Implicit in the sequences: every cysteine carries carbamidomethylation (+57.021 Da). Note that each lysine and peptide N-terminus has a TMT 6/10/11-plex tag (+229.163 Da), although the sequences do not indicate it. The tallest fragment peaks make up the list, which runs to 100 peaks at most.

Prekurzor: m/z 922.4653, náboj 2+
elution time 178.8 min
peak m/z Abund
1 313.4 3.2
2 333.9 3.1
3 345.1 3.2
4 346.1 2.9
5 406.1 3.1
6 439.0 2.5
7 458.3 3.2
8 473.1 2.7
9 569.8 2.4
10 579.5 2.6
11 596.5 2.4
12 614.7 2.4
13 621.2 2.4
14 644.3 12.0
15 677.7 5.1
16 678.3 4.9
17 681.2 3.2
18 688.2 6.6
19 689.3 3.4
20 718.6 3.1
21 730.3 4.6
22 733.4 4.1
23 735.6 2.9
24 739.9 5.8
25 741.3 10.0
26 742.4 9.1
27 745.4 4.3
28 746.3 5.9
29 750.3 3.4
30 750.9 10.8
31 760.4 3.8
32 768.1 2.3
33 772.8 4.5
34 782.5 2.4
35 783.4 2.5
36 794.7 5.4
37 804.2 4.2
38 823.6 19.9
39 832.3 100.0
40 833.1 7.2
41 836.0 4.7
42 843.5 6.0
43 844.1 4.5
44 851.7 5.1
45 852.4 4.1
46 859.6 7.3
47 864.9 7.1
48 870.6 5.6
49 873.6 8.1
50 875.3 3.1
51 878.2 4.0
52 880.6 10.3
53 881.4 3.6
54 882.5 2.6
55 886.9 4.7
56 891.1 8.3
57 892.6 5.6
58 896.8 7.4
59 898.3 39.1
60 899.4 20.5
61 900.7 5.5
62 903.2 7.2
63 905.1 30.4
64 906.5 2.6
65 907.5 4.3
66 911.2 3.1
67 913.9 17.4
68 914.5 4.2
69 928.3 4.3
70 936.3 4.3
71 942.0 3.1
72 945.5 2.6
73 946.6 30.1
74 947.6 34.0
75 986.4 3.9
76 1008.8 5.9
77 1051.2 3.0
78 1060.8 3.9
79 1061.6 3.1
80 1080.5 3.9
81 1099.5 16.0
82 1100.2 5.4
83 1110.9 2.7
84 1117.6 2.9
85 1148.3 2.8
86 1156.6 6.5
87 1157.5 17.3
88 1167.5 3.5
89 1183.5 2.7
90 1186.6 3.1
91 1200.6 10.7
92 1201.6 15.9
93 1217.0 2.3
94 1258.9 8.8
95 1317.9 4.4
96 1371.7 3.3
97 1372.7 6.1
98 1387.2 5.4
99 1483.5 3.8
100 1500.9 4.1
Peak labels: {"b2": 458.3, "b4": 644.3, "y5": 688.2, "y5 13C": 689.3, "b5": 745.4, "y6-H2O": 783.4, "b7": 859.6, "y7": 898.3, "y7 13C": 899.4, "b8": 946.6, "y10": 1099.5, "b10": 1156.6, "y11-NH3": 1183.5, "y11": 1200.6, "b12": 1371.7}
First choice: VESVTGGSPLTNQYY (confident, 99%)
Mods: only the fixed ones; Calculated mass: 1842.9202 Da; Mass error: -2.3 ppm; Bond coverage: 7 of 14; Precursor neutral mass: 1842.916 Da; Peptide ends: one end was not made by the enzyme; Residues whose order the peaks leave open: V1-E2, S3-V4, P9-L10, T11-N12, Q13-Y15

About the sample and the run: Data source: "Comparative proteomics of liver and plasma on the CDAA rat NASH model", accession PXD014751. The sample under study is from Rattus norvegicus. Proteins were digested with trypsin. Run on Orbitrap Fusion Lumos, fragmented with CID. Fragments were measured at unit resolution, so match them within 0.5 m/z.